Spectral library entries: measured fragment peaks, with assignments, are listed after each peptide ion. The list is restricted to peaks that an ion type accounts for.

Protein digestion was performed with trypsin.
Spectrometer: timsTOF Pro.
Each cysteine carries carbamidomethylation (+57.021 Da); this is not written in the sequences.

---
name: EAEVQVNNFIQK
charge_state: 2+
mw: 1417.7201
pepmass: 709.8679
mz: [275.1682, 312.1176, 330.1300, 376.1580, 388.2546, 428.2135, 535.3228, 536.7908, 539.2451, 540.2249, 557.2532, 649.3655, 763.4059, 862.4744, 866.3945, 973.5073, 990.5354, 1031.4784, 1089.6035]
rel_int: [7, 21, 51, 10, 20, 16, 12, 7, 10, 11, 9, 14, 74, 100, 7, 13, 94, 8, 11]
annotation: ["y_2", "b_3-H2O", "b_3", "internal NNF", "y_3", "internal AEVQ", "y_4", "y_9-NH3++", "b_5-H2O", "b_5-NH3", "b_5", "y_5", "y_6", "y_7", "b_8-H2O", "y_8-NH3", "y_8", "b_9", "y_9"]
Match probability: 0.99

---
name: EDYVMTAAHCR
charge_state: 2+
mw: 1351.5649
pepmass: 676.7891
mz: [227.0635, 245.0738, 263.1375, 335.1446, 378.1624, 390.1279, 408.1399, 455.1791, 472.2053, 489.1954, 507.2075, 543.2443, 603.2604, 614.2773, 667.7805, 668.2819, 697.3151, 698.3024, 715.3273, 829.3509, 846.3680, 945.4325, 1108.5024, 1352.5613]
rel_int: [3, 8, 2, 2, 2, 3, 25, 4, 13, 4, 7, 16, 2, 27, 4, 7, 2, 3, 68, 6, 100, 19, 14, 22]
annotation: ["b_2-H2O", "b_2", "internal YV", "y_2", "internal DYV", "b_3-H2O", "b_3", "y_3-NH3", "y_3", "b_4-H2O", "b_4", "y_4", "y_10-H2O++", "y_5", "precursor-H2O++", "precursor-NH3++", "y_6-H2O", "y_6-NH3", "y_6", "y_7-NH3", "y_7", "y_8", "y_9", "precursor"]
Match probability: 0.99